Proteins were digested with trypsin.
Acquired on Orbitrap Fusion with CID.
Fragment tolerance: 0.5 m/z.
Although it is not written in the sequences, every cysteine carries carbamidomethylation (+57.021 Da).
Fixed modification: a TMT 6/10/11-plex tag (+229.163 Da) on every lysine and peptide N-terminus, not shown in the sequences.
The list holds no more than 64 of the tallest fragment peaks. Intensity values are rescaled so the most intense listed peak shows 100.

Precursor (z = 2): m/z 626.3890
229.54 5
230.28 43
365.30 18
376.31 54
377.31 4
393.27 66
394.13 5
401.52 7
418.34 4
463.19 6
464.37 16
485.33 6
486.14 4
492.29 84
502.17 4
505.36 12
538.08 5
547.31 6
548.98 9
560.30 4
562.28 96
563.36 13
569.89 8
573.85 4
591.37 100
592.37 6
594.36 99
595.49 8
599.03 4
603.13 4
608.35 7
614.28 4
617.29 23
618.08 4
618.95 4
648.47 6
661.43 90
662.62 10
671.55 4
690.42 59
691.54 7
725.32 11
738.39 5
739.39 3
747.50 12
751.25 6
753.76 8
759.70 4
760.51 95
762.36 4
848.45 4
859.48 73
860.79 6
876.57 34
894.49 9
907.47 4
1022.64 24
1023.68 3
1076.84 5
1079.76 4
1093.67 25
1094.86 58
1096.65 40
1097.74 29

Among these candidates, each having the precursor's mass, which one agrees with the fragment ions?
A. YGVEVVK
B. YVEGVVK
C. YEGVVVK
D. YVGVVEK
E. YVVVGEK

Answer: E, YVVVGEK. b and y ions matched in the spectrum: 6 for A, 6 for B, 5 for C, 10 for D and 12 for E.

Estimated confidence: firm
Fragment ions: [(365.30, "a1"), (376.31, "y1"), (377.31, "y1 isotope"), (393.27, "b1"), (394.13, "b1 isotope"), (464.37, "a2"), (492.29, "b2"), (505.36, "y2"), (562.28, "y3"), (591.37, "b3"), (592.37, "b3 isotope"), (617.29, "precursor-H2O^2"), (661.43, "y4"), (662.62, "y4 isotope"), (690.42, "b4"), (691.54, "b4 isotope"), (747.50, "b5"), (760.51, "y5"), (859.48, "y6"), (876.57, "b6")]